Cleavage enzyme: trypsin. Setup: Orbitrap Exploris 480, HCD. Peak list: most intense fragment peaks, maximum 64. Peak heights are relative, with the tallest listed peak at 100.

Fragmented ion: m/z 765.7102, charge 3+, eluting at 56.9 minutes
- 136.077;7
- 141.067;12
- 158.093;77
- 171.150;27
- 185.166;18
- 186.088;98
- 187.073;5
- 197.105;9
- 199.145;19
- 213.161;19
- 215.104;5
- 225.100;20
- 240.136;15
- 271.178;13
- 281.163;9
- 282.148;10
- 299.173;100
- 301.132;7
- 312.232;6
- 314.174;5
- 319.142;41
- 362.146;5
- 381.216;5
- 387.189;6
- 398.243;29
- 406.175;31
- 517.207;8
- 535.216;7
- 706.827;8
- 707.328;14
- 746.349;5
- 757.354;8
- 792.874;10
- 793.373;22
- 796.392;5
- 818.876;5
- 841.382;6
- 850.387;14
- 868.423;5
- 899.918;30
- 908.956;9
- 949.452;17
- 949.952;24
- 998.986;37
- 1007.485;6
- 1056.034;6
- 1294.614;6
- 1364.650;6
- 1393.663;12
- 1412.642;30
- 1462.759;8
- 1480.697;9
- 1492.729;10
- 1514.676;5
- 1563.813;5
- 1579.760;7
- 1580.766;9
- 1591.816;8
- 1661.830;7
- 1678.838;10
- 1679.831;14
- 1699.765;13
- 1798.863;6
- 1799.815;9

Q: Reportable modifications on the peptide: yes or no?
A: No modification to report.

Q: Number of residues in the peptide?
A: It contains 19 residues.

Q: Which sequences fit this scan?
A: NAIVVVDATPFRQWYESHY (prob. 99%)

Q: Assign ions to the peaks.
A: 136.08: Y immonium, 158.09: a2, 171.15: VV-CO internal, 185.17: IV-CO internal, 186.09: b2, 187.07: DA internal, 197.11: SH-CO internal, 199.15: VV internal, 213.16: IV internal, 215.10: VD internal, 225.10: SH internal, 271.18: a3, 281.16: b3-H2O, 282.15: b3-NH3, 299.17: b3, 301.13: y2-H2O, 312.23: IVV internal, 314.17: VVD internal, 319.14: y2, 381.22: b4-NH3, 387.19: VDAT internal, 398.24: b4, 406.18: y3, 517.21: y4-H2O, 535.22: y4, 706.83: y10²⁺, 707.33: y10²⁺ M+1, 757.35: y11²⁺, 792.87: y12²⁺, 841.38: y13-H2O²⁺, 850.39: y13²⁺, 899.92: y14²⁺, 949.45: y15²⁺, 949.95: y15²⁺ M+1, 998.99: y16²⁺, 1412.64: y10, 1699.77: y13

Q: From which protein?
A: 40S ribosomal protein S8 (LOC113492883, A0A7E5VDR6), residues 99 to 117; the same sequence is also encoded elsewhere (other genes: 1).